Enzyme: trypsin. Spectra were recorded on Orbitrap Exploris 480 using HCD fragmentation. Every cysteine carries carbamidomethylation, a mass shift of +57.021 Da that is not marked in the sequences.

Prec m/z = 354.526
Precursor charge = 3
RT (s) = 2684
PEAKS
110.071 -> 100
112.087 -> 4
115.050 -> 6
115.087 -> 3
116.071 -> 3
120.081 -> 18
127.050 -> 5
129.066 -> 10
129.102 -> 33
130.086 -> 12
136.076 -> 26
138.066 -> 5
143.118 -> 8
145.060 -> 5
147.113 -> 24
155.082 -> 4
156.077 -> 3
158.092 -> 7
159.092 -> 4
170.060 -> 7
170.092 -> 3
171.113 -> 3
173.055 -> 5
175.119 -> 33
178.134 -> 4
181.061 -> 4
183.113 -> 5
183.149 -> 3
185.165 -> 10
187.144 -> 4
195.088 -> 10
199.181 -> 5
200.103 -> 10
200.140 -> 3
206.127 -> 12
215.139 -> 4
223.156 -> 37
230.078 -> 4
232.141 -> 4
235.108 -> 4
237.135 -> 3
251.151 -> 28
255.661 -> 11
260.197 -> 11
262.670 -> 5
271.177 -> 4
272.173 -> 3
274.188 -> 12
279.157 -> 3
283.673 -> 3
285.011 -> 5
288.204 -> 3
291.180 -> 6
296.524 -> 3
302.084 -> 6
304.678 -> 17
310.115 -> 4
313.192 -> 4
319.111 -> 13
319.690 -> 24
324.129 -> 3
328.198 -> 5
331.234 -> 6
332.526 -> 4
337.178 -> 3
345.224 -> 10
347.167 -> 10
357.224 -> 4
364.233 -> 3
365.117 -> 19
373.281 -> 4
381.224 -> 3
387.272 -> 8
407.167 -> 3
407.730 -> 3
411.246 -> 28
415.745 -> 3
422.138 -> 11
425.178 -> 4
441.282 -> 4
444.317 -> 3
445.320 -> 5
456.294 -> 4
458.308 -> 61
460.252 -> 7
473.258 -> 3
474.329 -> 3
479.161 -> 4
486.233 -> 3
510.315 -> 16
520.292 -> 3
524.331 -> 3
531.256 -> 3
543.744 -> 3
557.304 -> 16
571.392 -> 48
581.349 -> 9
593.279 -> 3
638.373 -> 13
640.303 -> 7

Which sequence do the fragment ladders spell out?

Precursor m/z 354.526, charge 3+, neutral mass 1060.556 Da.

y-ion ladder, read starting at the C-terminus, from H2O plus a proton (19.018):
y1 147.113: +128.095 = K
y2 260.197: +113.084 = L/I
y3 373.281: +113.084 = L/I
y4 474.329: +101.048 = T
Delta (MH+ - last y): 587.23 = an unassigned stretch

b series (read from the N-terminus; start 1.007, a proton):
b2 195.088: +194.081 = tentatively G + H, order unknown
b3 324.129: +129.041 = E
b4 425.178: +101.049 = T

Joining the ladders at b 425.178 and y 474.329: 163.06 = Y

Together the steps give [gap 194.081]ETYTLLK, with each open stretch written as its mass. L is written for L/I.

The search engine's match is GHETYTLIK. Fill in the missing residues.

GH weighs 194.080, for the gap of 194.081.
Peptide mass: 1060.555 Da (calculated).

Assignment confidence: 0.99
Matched peaks: immonium H (110.071); y1-18 (129.102); y1-17 (130.086); immonium Y (136.076); y1 (147.113); y3^2 (187.144); b2 (195.088); y2 (260.197); b3 (324.129); y3 (373.281); b4-18 (407.167); b4 (425.178); y4 (474.329)